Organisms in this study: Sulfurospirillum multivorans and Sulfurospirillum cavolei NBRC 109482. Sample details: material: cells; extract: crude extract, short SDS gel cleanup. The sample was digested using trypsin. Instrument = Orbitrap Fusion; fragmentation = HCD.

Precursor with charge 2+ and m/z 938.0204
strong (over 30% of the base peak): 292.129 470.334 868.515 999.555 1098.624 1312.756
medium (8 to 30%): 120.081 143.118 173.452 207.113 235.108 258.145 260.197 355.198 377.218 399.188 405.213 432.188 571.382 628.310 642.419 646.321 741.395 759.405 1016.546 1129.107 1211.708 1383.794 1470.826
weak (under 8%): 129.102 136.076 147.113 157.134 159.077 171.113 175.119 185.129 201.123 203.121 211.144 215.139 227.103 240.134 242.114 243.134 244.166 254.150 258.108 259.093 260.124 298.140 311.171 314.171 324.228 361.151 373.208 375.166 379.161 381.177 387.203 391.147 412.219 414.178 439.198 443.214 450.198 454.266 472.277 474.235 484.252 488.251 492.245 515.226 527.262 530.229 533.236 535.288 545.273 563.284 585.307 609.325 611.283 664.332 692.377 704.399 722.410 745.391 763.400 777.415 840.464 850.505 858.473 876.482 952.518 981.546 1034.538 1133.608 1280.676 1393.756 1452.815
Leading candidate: SFGISATIVMPEATPLLK
Conf.: 99%
Other contenders: none
Precursor mass error: +2.1 ppm | From protein: Threonine ammonia-lyase (tdcB, A0AA86ANU8) | Protein positions: 89-106
Ion assignments: 147.113 = y_1 | 260.197 = y_2 | 470.334 = y_4 | 571.382 = y_5 | 642.419 = y_6 | 868.515 = y_8 | 999.555 = y_9 | 1098.624 = y_10 | 1211.708 = y_11 | 1312.756 = y_12 | 1383.794 = y_13 | 1470.826 = y_14 | 235.108 = b_2 | 292.129 = b_3 | 405.213 = b_4 | 492.245 = b_5 | 563.284 = b_6 | 664.332 = b_7 | 777.415 = b_8 | 876.482 = b_9 | 129.102 = y_1-18 | 850.505 = y_8-18 | 981.546 = y_9-18 | 1452.815 = y_14-18 | 387.203 = b_4-18 | 474.235 = b_5-18 | 545.273 = b_6-18 | 646.321 = b_7-18 | 759.405 = b_8-18 | 858.473 = b_9-18 | 207.113 = a_2 | 377.218 = a_4 | 535.288 = a_6 | 143.118 = int. GI-28 | 159.077 = int. SA | 171.113 = int. GI | 201.123 = int. IS | 211.144 = int. PL | 215.139 = int. TI | 227.103 = int. PE | 240.134 = int. GIS-18 | 242.114 = int. SAT-18 | 258.145 = int. GIS | 260.124 = int. SAT | 298.140 = int. PEA | 324.228 = int. PLL | 373.208 = int. ISAT | 399.188 = int. PEAT | 609.325 = int. PEATPL | 120.081 = immonium F
Looks chimeric with: ALNNALFVVDSLTVESGK, charge 2, m/z 939.00; its peaks: 185.129 = b_2 | 484.252 = b_5 | 1034.538 = y_10 | 1133.608 = y_11 | 1280.676 = y_12 | 1393.756 = y_13